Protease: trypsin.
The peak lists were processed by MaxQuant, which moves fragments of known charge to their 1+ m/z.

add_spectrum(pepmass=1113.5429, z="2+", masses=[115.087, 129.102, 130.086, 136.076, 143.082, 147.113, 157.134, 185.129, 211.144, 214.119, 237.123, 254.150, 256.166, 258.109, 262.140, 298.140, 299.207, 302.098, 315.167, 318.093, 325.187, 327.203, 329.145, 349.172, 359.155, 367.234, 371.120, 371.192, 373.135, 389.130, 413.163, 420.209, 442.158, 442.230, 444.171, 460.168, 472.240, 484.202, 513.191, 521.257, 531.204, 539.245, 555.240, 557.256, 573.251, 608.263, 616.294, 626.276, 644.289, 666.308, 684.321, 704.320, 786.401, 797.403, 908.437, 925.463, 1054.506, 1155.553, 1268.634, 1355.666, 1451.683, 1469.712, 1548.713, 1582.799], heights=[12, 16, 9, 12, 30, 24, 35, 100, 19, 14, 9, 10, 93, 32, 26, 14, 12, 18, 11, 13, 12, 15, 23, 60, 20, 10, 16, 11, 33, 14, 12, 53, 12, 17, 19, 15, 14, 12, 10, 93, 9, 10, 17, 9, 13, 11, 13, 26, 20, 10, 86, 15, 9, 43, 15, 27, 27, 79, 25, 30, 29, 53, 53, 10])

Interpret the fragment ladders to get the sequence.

The precursor is at m/z 1113.5429, its charge is 2+, and its neutral mass is 2225.071 Da.

y-ion ladder, read starting at the C-terminus, from H2O plus a proton (19.018):
y1 147.113: +128.095 = K
y2 262.140: +115.027 = D
y3 349.172: +87.032 = S
y4 420.209: +71.037 = A
y5 521.257: +101.048 = T
y6 684.321: +163.064 = Y
y7 797.403: +113.082 = L/I
y8 925.463: +128.060 = Q
y9 1054.506: +129.043 = E
y10 1155.553: +101.047 = T
y11 1268.634: +113.081 = L/I
y12 1355.666: +87.032 = S
y13 1469.712: +114.046 = N
y14 1582.799: +113.087 = L/I
Between the last y ion and the whole peptide (MH+): 643.28 = residues not identified by this step

Beginning at a proton (1.007), read the b ions from the N-terminus:
b2 185.129: +184.122 = a mass that would fit A + L/I
b3 256.166: +71.037 = A
b4 327.203: +71.037 = A
b5 442.230: +115.027 = D
b6 557.256: +115.026 = D
b7 644.289: +87.033 = S

Partial sequence: [184.122]AADDSLNSLTEQLYTASDK. L is written for L/I.

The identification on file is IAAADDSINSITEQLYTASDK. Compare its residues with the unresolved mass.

Gap 184.122 -> IA (184.121)
Its calculated mass is 2225.070 Da, and the precursor gives 2225.071.

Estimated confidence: firm, 99%
Peak assignments:
mz,ion
115.087,internal AA-CO
129.102,y1-H2O+
130.086,y1-NH3+
136.076,imm Y
143.082,internal AA
147.113,y1+
157.134,a2+
185.129,b2+
214.119,internal AAA
256.166,b3+
258.109,internal EQ
262.140,y2+
299.207,a4+
302.098,internal ADD
315.167,internal SIN
318.093,internal DDS
327.203,b4+
329.145,internal AAAD
349.172,y3+
359.155,internal TEQ
371.192,internal EQL
373.135,internal AADD
389.130,internal ADDS
420.209,y4+
442.230,b5+
472.240,internal ITEQ
521.257,y5+
539.245,b6-H2O+
557.256,b6+
616.294,a7+
626.276,b7-H2O+
644.289,b7+
666.308,y6-H2O+
684.321,y6+
797.403,y7+
908.437,y8-NH3+
925.463,y8+
1054.506,y9+
1155.553,y10+
1268.634,y11+
1355.666,y12+
1469.712,y13+
1582.799,y14+